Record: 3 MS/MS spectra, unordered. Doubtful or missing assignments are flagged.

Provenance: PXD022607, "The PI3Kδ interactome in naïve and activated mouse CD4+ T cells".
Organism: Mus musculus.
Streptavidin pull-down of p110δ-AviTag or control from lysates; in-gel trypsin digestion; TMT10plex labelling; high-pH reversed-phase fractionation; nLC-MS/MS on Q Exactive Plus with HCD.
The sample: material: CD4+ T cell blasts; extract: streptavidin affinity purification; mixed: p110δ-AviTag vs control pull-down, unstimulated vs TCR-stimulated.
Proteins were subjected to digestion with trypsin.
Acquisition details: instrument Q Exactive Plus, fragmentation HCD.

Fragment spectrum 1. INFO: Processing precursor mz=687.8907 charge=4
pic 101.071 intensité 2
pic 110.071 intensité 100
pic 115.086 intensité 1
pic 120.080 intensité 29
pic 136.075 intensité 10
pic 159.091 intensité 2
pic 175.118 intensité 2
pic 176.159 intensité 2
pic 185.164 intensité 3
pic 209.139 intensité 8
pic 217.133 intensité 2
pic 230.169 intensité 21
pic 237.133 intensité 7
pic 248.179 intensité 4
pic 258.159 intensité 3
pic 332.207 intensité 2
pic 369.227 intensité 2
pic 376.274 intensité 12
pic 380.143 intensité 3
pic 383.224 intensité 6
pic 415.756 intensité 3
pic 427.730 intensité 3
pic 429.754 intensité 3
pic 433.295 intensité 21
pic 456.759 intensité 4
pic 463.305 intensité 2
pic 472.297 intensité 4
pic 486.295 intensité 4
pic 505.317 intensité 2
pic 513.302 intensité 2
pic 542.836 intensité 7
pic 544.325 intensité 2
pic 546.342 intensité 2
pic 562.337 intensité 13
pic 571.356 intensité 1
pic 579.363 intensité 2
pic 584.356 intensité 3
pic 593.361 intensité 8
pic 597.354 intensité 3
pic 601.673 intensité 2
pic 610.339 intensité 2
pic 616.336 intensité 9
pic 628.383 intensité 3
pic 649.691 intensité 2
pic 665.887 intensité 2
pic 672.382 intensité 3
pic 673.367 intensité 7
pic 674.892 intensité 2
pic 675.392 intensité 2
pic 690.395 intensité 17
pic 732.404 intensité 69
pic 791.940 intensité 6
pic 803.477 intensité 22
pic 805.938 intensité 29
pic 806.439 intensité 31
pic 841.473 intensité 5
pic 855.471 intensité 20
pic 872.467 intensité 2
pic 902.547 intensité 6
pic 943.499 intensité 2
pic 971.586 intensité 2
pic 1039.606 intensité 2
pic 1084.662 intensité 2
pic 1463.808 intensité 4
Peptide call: [+229.1629]-ERVPFILTYDFVHVIQQ[+0.9840]GK[+229.1629] (confidence 0.98)
Backbone bonds with an ion: 15 of 18 | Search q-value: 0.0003 | Neutral mass: 2747.534 Da
Marked peaks:
pic 101.071 intensité 2 "imm(Q)"
pic 110.071 intensité 100 "imm(H)"
pic 115.086 intensité 1 "?"
pic 120.080 intensité 29 "imm(F)"
pic 136.075 intensité 10 "imm(Y)"
pic 159.091 intensité 2 "?"
pic 175.118 intensité 2 "?"
pic 176.159 intensité 2 "?"
pic 185.164 intensité 3 "?"
pic 209.139 intensité 8 "internal-VH-CO"
pic 217.133 intensité 2 "?"
pic 230.169 intensité 21 "tag ion"
pic 237.133 intensité 7 "internal-VH"
pic 248.179 intensité 4 "?"
pic 258.159 intensité 3 "b2++"
pic 332.207 intensité 2 "?"
pic 369.227 intensité 2 "?"
pic 376.274 intensité 12 "y1+"
pic 380.143 intensité 3 "internal-TYD"
pic 383.224 intensité 6 "?"
pic 415.756 intensité 3 "?"
pic 427.730 intensité 3 "?"
pic 429.754 intensité 3 "b5++"
pic 433.295 intensité 21 "y2+"
pic 456.759 intensité 4 "?"
pic 463.305 intensité 2 "?"
pic 472.297 intensité 4 "?"
pic 486.295 intensité 4 "b6++"
pic 505.317 intensité 2 "?"
pic 513.302 intensité 2 "?"
pic 542.836 intensité 7 "b7++"
pic 544.325 intensité 2 "y3-H2O+"
pic 546.342 intensité 2 "?"
pic 562.337 intensité 13 "y3+"
pic 571.356 intensité 1 "?"
pic 579.363 intensité 2 "?"
pic 584.356 intensité 3 "b8-H2O++"
pic 593.361 intensité 8 "b8++"
pic 597.354 intensité 3 "b3-NH3+"
pic 601.673 intensité 2 "?"
pic 610.339 intensité 2 "?"
pic 616.336 intensité 9 "b13+++"
pic 628.383 intensité 3 "?"
pic 649.691 intensité 2 "?"
pic 665.887 intensité 2 "b9-H2O++"
pic 672.382 intensité 3 "y4-H2O+"
pic 673.367 intensité 7 "y4-NH3+"
pic 674.892 intensité 2 "b9++"
pic 675.392 intensité 2 "b9++ isotope"
pic 690.395 intensité 17 "y4+"
pic 732.404 intensité 69 "b10++"
pic 791.940 intensité 6 "?"
pic 803.477 intensité 22 "y5+"
pic 805.938 intensité 29 "b11++"
pic 806.439 intensité 31 "b11++ isotope"
pic 841.473 intensité 5 "b5-NH3+"
pic 855.471 intensité 20 "b12++"
pic 872.467 intensité 2 "?"
pic 902.547 intensité 6 "y6+"
pic 943.499 intensité 2 "?"
pic 971.586 intensité 2 "b6+"
pic 1039.606 intensité 2 "y7+"
pic 1084.662 intensité 2 "b7+"
pic 1463.808 intensité 4 "b10+"

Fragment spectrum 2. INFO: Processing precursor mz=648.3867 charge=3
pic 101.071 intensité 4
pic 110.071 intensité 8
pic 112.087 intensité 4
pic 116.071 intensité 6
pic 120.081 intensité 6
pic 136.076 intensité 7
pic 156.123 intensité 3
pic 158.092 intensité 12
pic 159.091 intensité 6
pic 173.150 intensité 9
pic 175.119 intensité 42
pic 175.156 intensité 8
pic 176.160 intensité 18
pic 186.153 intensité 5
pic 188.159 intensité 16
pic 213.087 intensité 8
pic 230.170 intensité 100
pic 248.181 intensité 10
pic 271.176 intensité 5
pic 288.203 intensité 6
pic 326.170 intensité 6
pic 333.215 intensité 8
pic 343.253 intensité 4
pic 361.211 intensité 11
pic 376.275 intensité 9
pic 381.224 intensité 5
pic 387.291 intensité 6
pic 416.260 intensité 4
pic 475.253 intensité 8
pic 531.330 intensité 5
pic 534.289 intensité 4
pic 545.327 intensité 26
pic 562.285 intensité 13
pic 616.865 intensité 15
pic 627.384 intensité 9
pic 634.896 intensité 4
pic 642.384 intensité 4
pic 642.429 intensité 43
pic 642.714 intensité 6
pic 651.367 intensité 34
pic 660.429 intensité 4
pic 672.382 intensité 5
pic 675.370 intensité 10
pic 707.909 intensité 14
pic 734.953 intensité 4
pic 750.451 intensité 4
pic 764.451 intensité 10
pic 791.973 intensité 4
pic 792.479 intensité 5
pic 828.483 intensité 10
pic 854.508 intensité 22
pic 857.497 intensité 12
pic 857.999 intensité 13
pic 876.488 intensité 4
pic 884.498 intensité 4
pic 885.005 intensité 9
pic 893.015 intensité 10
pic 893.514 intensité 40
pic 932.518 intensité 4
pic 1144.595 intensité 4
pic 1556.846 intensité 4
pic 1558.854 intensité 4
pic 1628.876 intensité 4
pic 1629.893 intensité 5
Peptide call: [+229.1629]-MNSIK[+229.1629]PD[+57.0215]LIQLR (confidence 0.55); anything else (confidence 0.45)
Neutral mass: 1942.138 Da
Marked peaks:
pic 101.071 intensité 4 "imm(Q)"
pic 110.071 intensité 8 "?"
pic 112.087 intensité 4 "imm(R-NH3)"
pic 116.071 intensité 6 "?"
pic 120.081 intensité 6 "?"
pic 136.076 intensité 7 "?"
pic 156.123 intensité 3 "?"
pic 158.092 intensité 12 "y1-NH3+"
pic 159.091 intensité 6 "?"
pic 173.150 intensité 9 "?"
pic 175.119 intensité 42 "y1+"
pic 175.156 intensité 8 "?"
pic 176.160 intensité 18 "?"
pic 186.153 intensité 5 "?"
pic 188.159 intensité 16 "?"
pic 213.087 intensité 8 "?"
pic 230.170 intensité 100 "tag ion"
pic 248.181 intensité 10 "?"
pic 271.176 intensité 5 "y2-NH3+"
pic 288.203 intensité 6 "y2+"
pic 326.170 intensité 6 "?"
pic 333.215 intensité 8 "a1+"
pic 343.253 intensité 4 "?"
pic 361.211 intensité 11 "b1+"
pic 376.275 intensité 9 "?"
pic 381.224 intensité 5 "?"
pic 387.291 intensité 6 "?"
pic 416.260 intensité 4 "y3+"
pic 475.253 intensité 8 "b2+"
pic 531.330 intensité 5 "?"
pic 534.289 intensité 4 "a3+"
pic 545.327 intensité 26 "?"
pic 562.285 intensité 13 "b3+"
pic 616.865 intensité 15 "?"
pic 627.384 intensité 9 "?"
pic 634.896 intensité 4 "y8++"
pic 642.384 intensité 4 "precursor-H2O+++"
pic 642.429 intensité 43 "y5+"
pic 642.714 intensité 6 "precursor-NH3+++"
pic 651.367 intensité 34 "b7++"
pic 660.429 intensité 4 "?"
pic 672.382 intensité 5 "?"
pic 675.370 intensité 10 "b4+"
pic 707.909 intensité 14 "b8++"
pic 734.953 intensité 4 "y10++"
pic 750.451 intensité 4 "?"
pic 764.451 intensité 10 "b9++"
pic 791.973 intensité 4 "y11++"
pic 792.479 intensité 5 "y11++ isotope"
pic 828.483 intensité 10 "b10++"
pic 854.508 intensité 22 "?"
pic 857.497 intensité 12 "?"
pic 857.999 intensité 13 "?"
pic 876.488 intensité 4 "?"
pic 884.498 intensité 4 "?"
pic 885.005 intensité 9 "?"
pic 893.015 intensité 10 "?"
pic 893.514 intensité 40 "y7-H2O+"
pic 932.518 intensité 4 "?"
pic 1144.595 intensité 4 "?"
pic 1556.846 intensité 4 "?"
pic 1558.854 intensité 4 "?"
pic 1628.876 intensité 4 "?"
pic 1629.893 intensité 5 "?"

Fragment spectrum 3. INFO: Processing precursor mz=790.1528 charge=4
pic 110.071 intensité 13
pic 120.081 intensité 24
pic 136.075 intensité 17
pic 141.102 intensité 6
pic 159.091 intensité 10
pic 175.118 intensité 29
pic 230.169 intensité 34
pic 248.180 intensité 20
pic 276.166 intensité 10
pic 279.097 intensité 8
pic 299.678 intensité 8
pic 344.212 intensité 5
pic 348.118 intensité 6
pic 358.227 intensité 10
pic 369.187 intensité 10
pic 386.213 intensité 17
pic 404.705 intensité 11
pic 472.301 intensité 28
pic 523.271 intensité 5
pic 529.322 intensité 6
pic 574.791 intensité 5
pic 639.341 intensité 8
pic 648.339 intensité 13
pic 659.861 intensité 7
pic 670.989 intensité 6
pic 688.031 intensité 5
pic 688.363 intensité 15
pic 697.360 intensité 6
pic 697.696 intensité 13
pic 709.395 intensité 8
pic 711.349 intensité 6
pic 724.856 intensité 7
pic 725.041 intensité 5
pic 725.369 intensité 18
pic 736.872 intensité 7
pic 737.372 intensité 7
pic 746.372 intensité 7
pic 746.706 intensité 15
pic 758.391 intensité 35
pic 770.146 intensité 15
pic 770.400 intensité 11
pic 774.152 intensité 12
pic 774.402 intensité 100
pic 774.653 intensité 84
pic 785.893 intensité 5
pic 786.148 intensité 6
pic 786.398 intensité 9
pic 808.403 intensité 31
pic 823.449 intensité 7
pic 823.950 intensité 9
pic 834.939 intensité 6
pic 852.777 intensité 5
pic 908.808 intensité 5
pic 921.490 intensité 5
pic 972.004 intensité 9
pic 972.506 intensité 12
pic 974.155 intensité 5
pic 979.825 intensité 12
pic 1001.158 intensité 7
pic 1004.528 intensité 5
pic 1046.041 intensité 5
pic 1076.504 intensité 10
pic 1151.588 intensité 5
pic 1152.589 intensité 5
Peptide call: [+229.1629]-QLK[+229.1629]DNTC[+57.0215]VVEFQFM[+15.9949]LPTSHPNR, carrying a sodium ion in place of a proton (+21.982 Da) at an undetermined site (confidence 0.90)
Neutral mass: 3156.582 Da
Marked peaks:
pic 110.071 intensité 13 "imm(H)"
pic 120.081 intensité 24 "imm(F)"
pic 136.075 intensité 17 "?"
pic 141.102 intensité 6 "?"
pic 159.091 intensité 10 "?"
pic 175.118 intensité 29 "y1+"
pic 230.169 intensité 34 "tag ion"
pic 248.180 intensité 20 "?"
pic 276.166 intensité 10 "?"
pic 279.097 intensité 8 "?"
pic 299.678 intensité 8 "?"
pic 344.212 intensité 5 "?"
pic 348.118 intensité 6 "?"
pic 358.227 intensité 10 "b1+"
pic 369.187 intensité 10 "y3-NH3+"
pic 386.213 intensité 17 "y3+"
pic 404.705 intensité 11 "y7++"
pic 472.301 intensité 28 "b4++"
pic 523.271 intensité 5 "y4+"
pic 529.322 intensité 6 "b5++"
pic 574.791 intensité 5 "?"
pic 639.341 intensité 8 "?"
pic 648.339 intensité 13 "?"
pic 659.861 intensité 7 "b7++"
pic 670.989 intensité 6 "?"
pic 688.031 intensité 5 "?"
pic 688.363 intensité 15 "?"
pic 697.360 intensité 6 "?"
pic 697.696 intensité 13 "?"
pic 709.395 intensité 8 "b8++"
pic 711.349 intensité 6 "y6+"
pic 724.856 intensité 7 "?"
pic 725.041 intensité 5 "?"
pic 725.369 intensité 18 "?"
pic 736.872 intensité 7 "?"
pic 737.372 intensité 7 "?"
pic 746.372 intensité 7 "?"
pic 746.706 intensité 15 "?"
pic 758.391 intensité 35 "?"
pic 770.146 intensité 15 "?"
pic 770.400 intensité 11 "?"
pic 774.152 intensité 12 "precursor-CH4SO++++"
pic 774.402 intensité 100 "?"
pic 774.653 intensité 84 "?"
pic 785.893 intensité 5 "precursor-NH3++++"
pic 786.148 intensité 6 "precursor-NH3++++ isotope"
pic 786.398 intensité 9 "precursor-NH3++++ 2nd isotope"
pic 808.403 intensité 31 "y7+"
pic 823.449 intensité 7 "?"
pic 823.950 intensité 9 "?"
pic 834.939 intensité 6 "?"
pic 852.777 intensité 5 "?"
pic 908.808 intensité 5 "?"
pic 921.490 intensité 5 "y8+"
pic 972.004 intensité 9 "b12++"
pic 972.506 intensité 12 "b12++ isotope"
pic 974.155 intensité 5 "?"
pic 979.825 intensité 12 "?"
pic 1001.158 intensité 7 "?"
pic 1004.528 intensité 5 "y9-CH4SO+"
pic 1046.041 intensité 5 "?"
pic 1076.504 intensité 10 "?"
pic 1151.588 intensité 5 "y10-CH4SO+"
pic 1152.589 intensité 5 "y10-CH4SO+ isotope"